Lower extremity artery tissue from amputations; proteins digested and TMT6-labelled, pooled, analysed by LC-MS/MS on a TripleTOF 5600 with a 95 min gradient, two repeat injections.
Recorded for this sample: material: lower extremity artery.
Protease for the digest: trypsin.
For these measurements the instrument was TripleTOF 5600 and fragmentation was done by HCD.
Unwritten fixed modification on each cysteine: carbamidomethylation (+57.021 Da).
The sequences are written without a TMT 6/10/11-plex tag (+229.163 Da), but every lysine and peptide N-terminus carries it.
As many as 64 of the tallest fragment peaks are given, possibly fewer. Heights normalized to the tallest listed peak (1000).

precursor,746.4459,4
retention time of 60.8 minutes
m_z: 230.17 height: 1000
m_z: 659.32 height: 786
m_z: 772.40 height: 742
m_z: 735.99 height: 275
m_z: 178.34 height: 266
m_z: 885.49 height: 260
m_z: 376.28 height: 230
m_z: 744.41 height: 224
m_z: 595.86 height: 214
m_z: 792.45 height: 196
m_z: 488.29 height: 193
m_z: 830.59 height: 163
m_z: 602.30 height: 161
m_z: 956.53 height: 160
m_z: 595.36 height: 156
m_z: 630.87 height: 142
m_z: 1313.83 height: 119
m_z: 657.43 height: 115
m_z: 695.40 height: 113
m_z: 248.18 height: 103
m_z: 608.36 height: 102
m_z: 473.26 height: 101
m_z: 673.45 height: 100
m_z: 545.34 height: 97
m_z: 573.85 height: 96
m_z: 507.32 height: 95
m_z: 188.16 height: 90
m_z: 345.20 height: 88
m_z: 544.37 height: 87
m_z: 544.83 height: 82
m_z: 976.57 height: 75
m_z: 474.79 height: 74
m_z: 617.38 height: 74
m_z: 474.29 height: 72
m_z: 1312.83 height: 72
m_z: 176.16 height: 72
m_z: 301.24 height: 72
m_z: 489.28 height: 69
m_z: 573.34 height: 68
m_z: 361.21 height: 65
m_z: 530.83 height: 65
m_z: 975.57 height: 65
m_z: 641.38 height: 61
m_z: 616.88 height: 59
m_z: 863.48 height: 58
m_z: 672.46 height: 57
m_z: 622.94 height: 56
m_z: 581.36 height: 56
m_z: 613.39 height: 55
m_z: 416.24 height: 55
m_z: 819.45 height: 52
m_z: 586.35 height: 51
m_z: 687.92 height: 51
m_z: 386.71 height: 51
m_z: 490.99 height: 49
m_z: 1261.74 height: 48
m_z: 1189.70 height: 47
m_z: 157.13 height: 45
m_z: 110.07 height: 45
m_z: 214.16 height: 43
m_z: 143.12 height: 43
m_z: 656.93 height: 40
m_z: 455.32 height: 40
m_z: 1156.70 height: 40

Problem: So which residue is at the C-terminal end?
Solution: The residue is lysine (K).

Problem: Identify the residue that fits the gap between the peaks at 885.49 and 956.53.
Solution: Observed 71.04, residue mass 71.04, matched to alanine (A).

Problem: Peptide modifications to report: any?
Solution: No.

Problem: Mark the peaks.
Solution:
376.28: y1 +K
830.59: y3 +PK
622.94: y5^2 +GK
735.99: y7^2 +PE
490.99: y7^3
345.20: b1 +D
416.24: b2 +A
473.26: b3 +G
602.30: b4 +E
659.32: b5 +G
772.40: b6 +L
885.49: b7 +L
956.53: b8 +A
744.41: a6
641.38: int(PEGK)
230.17: whole tag

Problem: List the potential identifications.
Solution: DAGEGLLAVQITDPEGKPKK
Est. probability: 99%
Runners-up: nothing close
Likely interfering peptide: MQKEITALAPSTMK (3+), giving y2 507.32, y3 608.36, y4 695.40, y5 792.45, y6 863.48, y7 976.57, y10 1261.74